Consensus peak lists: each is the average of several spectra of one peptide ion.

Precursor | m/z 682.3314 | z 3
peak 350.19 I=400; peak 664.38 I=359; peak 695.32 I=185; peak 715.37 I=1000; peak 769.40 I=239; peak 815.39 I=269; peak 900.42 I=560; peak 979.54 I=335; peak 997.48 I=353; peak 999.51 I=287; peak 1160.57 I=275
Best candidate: MAFVQYLSGYAVEPADQR
Est. probability: 0.60
Peaks accounted for: 715.37 = y6 | 350.19 = b3 | 997.48 = b9 | 979.54 = b9-H2O | 1160.57 = b10

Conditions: The analysed material came from Escherichia coli. Which fragmentation method? HCD. The fragment scans are low resolution (about ±0.5 m/z).